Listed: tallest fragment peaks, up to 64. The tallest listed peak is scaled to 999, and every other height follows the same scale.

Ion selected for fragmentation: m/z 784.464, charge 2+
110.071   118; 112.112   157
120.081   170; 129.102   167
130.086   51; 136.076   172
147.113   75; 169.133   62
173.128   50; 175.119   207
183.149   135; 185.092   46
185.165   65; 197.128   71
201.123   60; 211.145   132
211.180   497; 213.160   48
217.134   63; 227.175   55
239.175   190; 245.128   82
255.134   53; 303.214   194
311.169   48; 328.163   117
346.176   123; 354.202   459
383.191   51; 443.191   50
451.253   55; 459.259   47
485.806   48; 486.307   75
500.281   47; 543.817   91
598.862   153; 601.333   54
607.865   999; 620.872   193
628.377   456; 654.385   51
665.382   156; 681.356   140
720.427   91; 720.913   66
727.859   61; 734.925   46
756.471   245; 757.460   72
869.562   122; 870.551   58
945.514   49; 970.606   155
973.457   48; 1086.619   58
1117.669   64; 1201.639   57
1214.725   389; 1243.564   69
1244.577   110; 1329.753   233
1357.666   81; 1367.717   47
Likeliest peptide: [Delta:H(2)C(2)]-VLDPFTIKPLDRK (moderate)
Assigned peaks: 120.081 is immonium F, 129.102 is y1-H2O+, 130.086 is y1-NH3+, 147.113 is y1+, 183.149 is internal PL-CO, 211.145 is internal PL, 211.180 is a2+, 217.134 is internal PF-CO, 239.175 is b2+, 245.128 is internal PF, 303.214 is y2+, 328.163 is internal PFT-H2O, 346.176 is internal PFT, 354.202 is b3+, 451.253 is b4+, 459.259 is internal PFTI, 485.806 is y8++, 598.862 is y10-H2O++, 607.865 is y10++, 628.377 is y5+, 665.382 is y11++, 681.356 is b6-H2O+, 756.471 is y6+, 869.562 is y7+, 970.606 is y8+, 1117.669 is y9+, 1214.725 is y10+, 1329.753 is y11+

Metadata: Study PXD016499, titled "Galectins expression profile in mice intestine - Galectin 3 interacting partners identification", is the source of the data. The sample is from Mus musculus. Recorded for this sample: strain: C57BL/6; material: jejunum enterocytes. Digestion enzyme: trypsin. Fragmentation type: HCD.